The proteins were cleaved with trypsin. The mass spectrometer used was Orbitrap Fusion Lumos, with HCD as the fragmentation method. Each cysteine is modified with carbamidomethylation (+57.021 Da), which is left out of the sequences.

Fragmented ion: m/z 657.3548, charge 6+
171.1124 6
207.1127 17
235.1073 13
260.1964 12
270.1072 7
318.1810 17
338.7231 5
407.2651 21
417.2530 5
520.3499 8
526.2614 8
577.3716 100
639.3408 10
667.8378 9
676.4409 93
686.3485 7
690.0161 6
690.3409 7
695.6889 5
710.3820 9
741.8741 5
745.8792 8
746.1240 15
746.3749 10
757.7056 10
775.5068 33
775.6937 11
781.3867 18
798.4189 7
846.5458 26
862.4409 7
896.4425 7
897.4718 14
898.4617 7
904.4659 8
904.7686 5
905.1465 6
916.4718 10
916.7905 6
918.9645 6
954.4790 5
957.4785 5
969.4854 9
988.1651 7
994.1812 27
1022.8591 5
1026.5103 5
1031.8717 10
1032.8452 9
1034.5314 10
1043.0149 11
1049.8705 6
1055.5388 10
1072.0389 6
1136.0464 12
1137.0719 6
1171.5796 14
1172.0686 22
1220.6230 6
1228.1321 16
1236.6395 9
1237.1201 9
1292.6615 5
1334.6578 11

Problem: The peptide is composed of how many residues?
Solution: 35 residues in total.

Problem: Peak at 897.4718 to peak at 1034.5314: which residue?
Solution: The gap is 137.0596, which matches histidine (H), residue mass 137.0589.

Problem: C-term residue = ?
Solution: K = lysine.

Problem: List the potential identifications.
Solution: YAAELHLVHWNPKYNTFGEALKQPDGIAVVGIFLK
Reliability: 99%

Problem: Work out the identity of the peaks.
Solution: 171.1124 (GI internal); 207.1127 (a2); 235.1073 (b2); 260.1964 (y2); 270.1072 (PDG internal); 318.1810 (GIF internal); 338.7231 (y6^2); 407.2651 (y3); 417.2530 (VGIF internal); 520.3499 (y4); 577.3716 (y5); 667.8378 (b11^2); 676.4409 (y6); 695.6889 (b17^3); 757.7056 (b19^3); 775.5068 (y7); 781.3867 (b20^3); 798.4189 (b7); 846.5458 (y8); 897.4718 (b8); 904.4659 (b23^3); 918.9645 (b15^2); 969.4854 (b16^2); 994.1812 (b26^3); 1031.8717 (b27^3); 1034.5314 (b9); 1043.0149 (b17^2); 1055.5388 (b28^3); 1136.0464 (b19^2); 1171.5796 (b20^2); 1220.6230 (b10); 1228.1321 (b21^2); 1334.6578 (b11)

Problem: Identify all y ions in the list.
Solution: y2, y3, y4, y5, y6, y7 and y8.

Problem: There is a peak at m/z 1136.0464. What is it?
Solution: The peak at m/z 1136.0464 is the ion b19^2, which here means the first 19 residues (YAAELHLVHWNPKYNTFGE), charge 2+.

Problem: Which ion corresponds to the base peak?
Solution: The identity of the m/z 577.3716 peak is y5: the last 5 residues (GIFLK), charge 1+.